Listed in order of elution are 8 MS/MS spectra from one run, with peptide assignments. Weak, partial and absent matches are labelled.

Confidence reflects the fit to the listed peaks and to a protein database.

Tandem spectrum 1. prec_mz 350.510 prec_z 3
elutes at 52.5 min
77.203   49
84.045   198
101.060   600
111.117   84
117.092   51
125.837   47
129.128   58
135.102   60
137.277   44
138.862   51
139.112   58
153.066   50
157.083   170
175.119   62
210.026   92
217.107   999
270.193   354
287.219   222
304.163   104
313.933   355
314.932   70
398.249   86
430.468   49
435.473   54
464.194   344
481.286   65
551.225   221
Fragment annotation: y1 +R 175.119; y2 +E 304.163; y3 +C[+57.0215] 464.194; y4 +S 551.225; b2 +RL 270.193; b3 +Q 398.249; b4-H2O 481.286; imm(E-H2O) 84.045
Candidate sequences:
- RLQTSC[+57.0215]ER, secure

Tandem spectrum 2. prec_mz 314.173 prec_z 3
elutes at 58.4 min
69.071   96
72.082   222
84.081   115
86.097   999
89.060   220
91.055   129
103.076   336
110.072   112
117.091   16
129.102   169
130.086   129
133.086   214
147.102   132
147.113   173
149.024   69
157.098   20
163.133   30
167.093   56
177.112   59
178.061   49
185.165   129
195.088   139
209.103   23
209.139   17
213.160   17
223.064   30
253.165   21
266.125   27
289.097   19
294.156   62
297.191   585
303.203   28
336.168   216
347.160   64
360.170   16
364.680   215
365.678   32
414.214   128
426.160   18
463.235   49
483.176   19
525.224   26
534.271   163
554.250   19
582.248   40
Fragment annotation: y1 +K 147.113; y3 +GV 303.203; y4 +C[+57.0215] 463.235; y5 +A 534.271; y6²⁺ +H 336.168; y7²⁺ +G 364.680; y8²⁺ +V 414.214; b2 +IV 213.160; y1-H2O 129.102; y1-NH3 130.086; a2 185.165; int VG 157.098; int GH-CO 167.093; int GH 195.088; int HA 209.103; int GHA 266.125; int AC[+57.0215]G 289.097; int VGH 294.156; imm(V) 72.082; imm(K-NH3) 84.081; imm(L/I) 86.097; imm(H) 110.072
Candidate sequences:
- IVGHAC[+57.0215]GVK, secure

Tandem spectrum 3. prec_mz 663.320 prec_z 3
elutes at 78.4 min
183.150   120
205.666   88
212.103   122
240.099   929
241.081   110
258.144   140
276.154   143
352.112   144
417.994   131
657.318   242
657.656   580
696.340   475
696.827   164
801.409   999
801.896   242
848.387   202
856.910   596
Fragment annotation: y2 +EK 276.154; y11²⁺ 696.340; y13²⁺ +PI 801.409; b14²⁺ 856.910; y2-H2O 258.144; b2-H2O 240.099; b2-NH3 241.081; b14-NH3²⁺ 848.387; precursor-H2O³⁺ 657.318; precursor-NH3³⁺ 657.656
Candidate sequences:
- EQEPIKEETQENKEEK, uncertain

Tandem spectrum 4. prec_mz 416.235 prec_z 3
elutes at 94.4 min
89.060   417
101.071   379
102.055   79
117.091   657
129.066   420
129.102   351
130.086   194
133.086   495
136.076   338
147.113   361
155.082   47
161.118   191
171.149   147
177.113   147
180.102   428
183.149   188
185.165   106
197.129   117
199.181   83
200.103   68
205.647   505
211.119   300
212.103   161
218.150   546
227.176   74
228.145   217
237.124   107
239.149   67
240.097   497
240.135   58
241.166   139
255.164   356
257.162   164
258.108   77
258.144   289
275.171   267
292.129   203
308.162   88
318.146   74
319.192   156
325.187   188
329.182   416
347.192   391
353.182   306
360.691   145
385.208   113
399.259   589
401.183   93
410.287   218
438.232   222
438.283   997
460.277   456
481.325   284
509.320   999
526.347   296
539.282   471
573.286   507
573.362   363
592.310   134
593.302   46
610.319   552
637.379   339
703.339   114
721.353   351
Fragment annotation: y1 +K 147.113; y2 +Q 275.171; y3 +Y 438.232; y4 +T 539.282; y5 +A 610.319; b2 +AR 228.145; b4 +PL 438.283; b5 +A 509.320; b5²⁺ 255.164; b6 +Q 637.379; b6²⁺ 319.192; y1-H2O 129.102; y1-NH3 130.086; y2-H2O 257.162; y2-NH3 258.144; y5-H2O 592.310; y6-NH3 721.353; y6-H2O²⁺ 360.691; b2-NH3 211.119; a4 410.287; a5 481.325; imm(Q) 101.071; imm(Y) 136.076
Candidate sequences:
- ARPLAQATYQK, secure

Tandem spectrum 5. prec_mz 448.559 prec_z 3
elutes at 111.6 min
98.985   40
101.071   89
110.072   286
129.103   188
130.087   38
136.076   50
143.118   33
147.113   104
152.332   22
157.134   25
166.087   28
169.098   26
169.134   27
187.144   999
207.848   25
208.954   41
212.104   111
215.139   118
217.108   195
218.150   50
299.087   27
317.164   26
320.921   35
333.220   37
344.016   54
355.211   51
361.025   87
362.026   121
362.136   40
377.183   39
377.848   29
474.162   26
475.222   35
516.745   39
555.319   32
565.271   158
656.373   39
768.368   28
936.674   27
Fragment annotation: y1 +K 147.113; y2 +A 218.150; y3 +H 355.211; y5 +SL 555.319; y6 +T 656.373; y9²⁺ +NM[+15.9949]D 516.745; y10²⁺ +P 565.271; y10³⁺ 377.183; b2 +TL 215.139; y1-H2O 129.103; y1-NH3 130.087; a2 187.144; int PN 212.104; int PNM[+15.9949]D 474.162; imm(H) 110.072
Candidate sequences:
- TLPNM[+15.9949]DTSLHAK, secure

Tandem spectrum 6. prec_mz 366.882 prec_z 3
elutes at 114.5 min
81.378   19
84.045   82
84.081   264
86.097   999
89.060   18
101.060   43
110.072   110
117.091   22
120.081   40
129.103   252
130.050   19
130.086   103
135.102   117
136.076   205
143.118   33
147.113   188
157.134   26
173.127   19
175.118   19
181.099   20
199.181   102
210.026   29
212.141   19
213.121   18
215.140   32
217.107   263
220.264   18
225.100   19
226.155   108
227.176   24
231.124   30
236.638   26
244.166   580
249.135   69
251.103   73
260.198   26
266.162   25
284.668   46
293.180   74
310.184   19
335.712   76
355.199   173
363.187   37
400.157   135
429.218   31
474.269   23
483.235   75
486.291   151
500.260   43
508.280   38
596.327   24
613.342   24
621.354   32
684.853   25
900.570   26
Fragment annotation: y1 +K 147.113; y2 +P 244.166; y4 +LE 486.291; y6²⁺ +AI 335.712; b2 +KH 266.162; b3 +Y 429.218; b4 +A 500.260; b5 +I 613.342; y1-H2O 129.103; y1-NH3 130.086; y2-H2O 226.155; y3-H2O 355.199; b2-NH3 249.135; b4-NH3 483.235; b5-NH3 596.327; int IL-CO 199.181; int IL 227.176; imm(E-H2O) 84.045; imm(K-NH3) 84.081; imm(L/I) 86.097; imm(H) 110.072; imm(Y) 136.076
Candidate sequences:
- KHYAILEPK, uncertain
- KHYALLEPK, uncertain

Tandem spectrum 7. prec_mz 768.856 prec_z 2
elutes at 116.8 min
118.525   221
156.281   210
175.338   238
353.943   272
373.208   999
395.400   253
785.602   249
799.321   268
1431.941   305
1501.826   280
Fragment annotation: y3 +PEK 373.208
Candidate sequences:
- VQTM[+15.9949]M[+15.9949]QDLANPEK, uncertain

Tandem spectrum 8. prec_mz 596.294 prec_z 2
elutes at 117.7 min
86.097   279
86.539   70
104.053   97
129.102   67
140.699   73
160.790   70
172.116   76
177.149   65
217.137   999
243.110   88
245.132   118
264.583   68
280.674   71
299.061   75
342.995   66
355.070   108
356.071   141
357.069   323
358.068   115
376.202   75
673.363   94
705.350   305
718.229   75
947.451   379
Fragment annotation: y6 705.350; y8 +NQ 947.451; b2 +MI 245.132; a2 217.137; int NQ 243.110; imm(L/I) 86.097; imm(M) 104.053
Candidate sequences:
- MINQSSELNR, uncertain

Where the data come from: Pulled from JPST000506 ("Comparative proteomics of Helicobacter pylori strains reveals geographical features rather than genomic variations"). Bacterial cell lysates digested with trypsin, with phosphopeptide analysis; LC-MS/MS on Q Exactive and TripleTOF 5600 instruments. The sample: organism: Helicobacter pylori. Proteins were digested with trypsin.